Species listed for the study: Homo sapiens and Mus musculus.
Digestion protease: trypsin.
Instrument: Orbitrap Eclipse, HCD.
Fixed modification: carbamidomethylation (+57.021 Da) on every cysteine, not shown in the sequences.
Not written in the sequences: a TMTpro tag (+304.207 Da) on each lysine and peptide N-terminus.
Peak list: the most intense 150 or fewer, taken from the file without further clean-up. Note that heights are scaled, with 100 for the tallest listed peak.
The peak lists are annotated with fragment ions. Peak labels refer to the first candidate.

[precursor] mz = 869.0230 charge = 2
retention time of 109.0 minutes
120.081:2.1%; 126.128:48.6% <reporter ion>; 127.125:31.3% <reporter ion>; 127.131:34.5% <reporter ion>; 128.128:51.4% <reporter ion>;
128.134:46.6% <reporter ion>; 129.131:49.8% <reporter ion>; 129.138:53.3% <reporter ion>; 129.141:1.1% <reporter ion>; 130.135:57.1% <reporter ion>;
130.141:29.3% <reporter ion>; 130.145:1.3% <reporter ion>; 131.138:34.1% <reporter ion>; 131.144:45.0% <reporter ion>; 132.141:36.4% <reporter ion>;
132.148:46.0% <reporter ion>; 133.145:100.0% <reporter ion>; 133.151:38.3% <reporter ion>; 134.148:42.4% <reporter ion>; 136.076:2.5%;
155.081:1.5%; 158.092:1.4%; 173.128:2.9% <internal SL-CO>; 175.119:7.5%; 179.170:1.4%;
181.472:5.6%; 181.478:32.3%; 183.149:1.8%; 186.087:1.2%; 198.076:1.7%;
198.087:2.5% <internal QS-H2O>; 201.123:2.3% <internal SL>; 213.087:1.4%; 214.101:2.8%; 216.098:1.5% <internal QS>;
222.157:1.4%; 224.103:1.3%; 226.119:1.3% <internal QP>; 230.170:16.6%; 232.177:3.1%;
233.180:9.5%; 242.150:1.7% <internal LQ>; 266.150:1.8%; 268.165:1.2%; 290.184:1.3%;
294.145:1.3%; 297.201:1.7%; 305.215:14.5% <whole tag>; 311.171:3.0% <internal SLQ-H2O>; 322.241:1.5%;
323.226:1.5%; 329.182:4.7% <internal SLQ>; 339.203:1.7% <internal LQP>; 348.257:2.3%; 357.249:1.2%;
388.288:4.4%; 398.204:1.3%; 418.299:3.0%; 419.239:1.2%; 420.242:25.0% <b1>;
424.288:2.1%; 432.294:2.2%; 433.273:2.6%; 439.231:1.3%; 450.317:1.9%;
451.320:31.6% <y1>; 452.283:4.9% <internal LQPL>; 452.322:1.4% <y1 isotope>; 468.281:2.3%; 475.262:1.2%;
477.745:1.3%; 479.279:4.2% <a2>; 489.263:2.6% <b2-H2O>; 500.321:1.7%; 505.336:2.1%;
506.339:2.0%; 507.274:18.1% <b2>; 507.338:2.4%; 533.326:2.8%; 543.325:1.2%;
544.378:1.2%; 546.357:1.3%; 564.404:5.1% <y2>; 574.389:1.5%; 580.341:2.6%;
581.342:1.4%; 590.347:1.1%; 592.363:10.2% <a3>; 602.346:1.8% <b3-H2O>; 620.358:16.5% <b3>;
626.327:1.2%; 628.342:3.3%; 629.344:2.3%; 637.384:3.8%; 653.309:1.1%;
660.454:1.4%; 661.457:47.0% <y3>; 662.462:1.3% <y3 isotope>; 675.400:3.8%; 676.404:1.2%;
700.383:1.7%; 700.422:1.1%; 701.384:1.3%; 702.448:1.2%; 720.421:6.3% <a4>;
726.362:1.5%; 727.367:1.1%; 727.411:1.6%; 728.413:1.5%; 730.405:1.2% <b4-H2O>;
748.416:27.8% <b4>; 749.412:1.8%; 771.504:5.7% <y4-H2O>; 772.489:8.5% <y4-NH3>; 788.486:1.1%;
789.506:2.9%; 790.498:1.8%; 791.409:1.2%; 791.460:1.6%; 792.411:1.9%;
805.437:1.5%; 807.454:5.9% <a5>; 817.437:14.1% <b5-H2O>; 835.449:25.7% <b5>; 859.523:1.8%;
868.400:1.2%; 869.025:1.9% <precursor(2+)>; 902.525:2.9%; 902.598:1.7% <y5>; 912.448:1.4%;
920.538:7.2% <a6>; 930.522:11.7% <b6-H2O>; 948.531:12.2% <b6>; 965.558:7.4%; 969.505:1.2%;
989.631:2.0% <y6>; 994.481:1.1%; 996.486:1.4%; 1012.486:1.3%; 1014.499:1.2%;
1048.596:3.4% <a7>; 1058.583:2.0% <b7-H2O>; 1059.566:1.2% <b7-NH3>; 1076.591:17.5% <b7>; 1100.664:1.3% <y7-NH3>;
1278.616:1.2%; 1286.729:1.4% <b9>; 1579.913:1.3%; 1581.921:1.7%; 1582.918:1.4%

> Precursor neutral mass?
With 1.00728 as the proton mass, (m/z − 1.00728) × 2 = 1736.031 Da.

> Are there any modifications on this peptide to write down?
Nope.

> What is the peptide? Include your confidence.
{"DSLQSLQPLK": "99%"}

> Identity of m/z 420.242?
The peak at m/z 420.242 belongs to b1, i.e. the first residue (D), charge 1+.

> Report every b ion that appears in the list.
b1, b2, b3, b4, b5, b6, b7 and b9.

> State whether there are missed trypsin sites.
None present.

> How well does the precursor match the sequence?
theoretical_mz=869.0237; error=-0.9 ppm.